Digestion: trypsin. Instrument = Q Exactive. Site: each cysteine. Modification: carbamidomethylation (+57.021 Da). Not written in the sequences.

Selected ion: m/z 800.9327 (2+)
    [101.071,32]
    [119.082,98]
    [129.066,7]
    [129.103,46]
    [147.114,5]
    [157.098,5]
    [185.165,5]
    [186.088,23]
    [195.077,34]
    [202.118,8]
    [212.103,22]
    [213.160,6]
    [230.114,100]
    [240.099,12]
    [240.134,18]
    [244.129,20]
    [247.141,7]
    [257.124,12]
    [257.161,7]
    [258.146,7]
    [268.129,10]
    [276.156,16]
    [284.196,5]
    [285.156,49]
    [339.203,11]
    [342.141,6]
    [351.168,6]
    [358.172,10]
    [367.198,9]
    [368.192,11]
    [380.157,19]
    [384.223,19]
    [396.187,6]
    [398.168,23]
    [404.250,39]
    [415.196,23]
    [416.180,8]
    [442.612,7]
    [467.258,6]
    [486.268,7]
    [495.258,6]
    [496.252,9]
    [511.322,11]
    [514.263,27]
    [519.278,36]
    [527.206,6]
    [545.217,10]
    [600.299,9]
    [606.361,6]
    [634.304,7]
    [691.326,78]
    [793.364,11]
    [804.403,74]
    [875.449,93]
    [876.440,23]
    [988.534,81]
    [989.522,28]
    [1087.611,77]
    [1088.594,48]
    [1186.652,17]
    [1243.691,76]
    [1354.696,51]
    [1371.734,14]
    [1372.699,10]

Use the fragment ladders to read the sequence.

The uncharged mass of the precursor at m/z 800.9327 (2+) is 1599.851 Da.

Beginning at water plus a proton (19.018), read the y ions from the C-terminus:
y1 147.114: +128.096 = K
y2 276.156: +129.042 = E
y3 404.250: +128.094 = K
y4 519.278: +115.028 = D
y5 634.304: +115.026 = D
y6 691.326: +57.022 = G
y7 804.403: +113.077 = L/I
y8 875.449: +71.046 = A
y9 988.534: +113.085 = L/I
y10 1087.611: +99.077 = V
y12 1243.691: +156.080 = tentatively G + V, order unknown
y13 1371.734: +128.043 = Q
Final y -> MH+: 229.12 = tentatively K + T, or Q + T, order unknown

b fragments, read from the N-terminus, starting with one proton (1.007):
b2 230.114: +229.107 = tentatively Q + T, order unknown
b3 358.172: +128.058 = Q
b4 415.196: +57.024 = G
b5 514.263: +99.067 = V

Reading, N- to C-terminus: [gap 229.107]QGVVLALGDDKEK (unresolved stretches are given as masses). I and L are not distinguished.

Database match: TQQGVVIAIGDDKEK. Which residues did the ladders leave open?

229.107 Da is TQ, whose residues add up to 229.106.
Calculated mass 1599.847 Da; observed 1599.851 Da.

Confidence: confident, 99%
Fragment annotation: 230.11 b2; 875.45 y8; 988.53 y9; 691.33 y6; 1087.61 y10; 1243.69 y12; 804.40 y7; 285.16 int(QGV); 129.10 y1-18; 404.25 y3; 519.28 y4; 101.07 imm(Q); 514.26 b5; 415.20 b4; 186.09 int(QG); 398.17 b4-17; 212.10 b2-18; 244.13 int(DK); 384.22 int(QGVV); 276.16 y2; 1371.73 y13; 257.12 int(QQ); 358.17 b3; 496.25 b5-18; 416.18 int(GDDK); 202.12 a2; 258.15 y2-18; 486.27 a5; 634.30 y5; 213.16 int(VI); 185.17 int(VI-28); 157.10 int(GV); 147.11 y1; 284.20 int(VIA)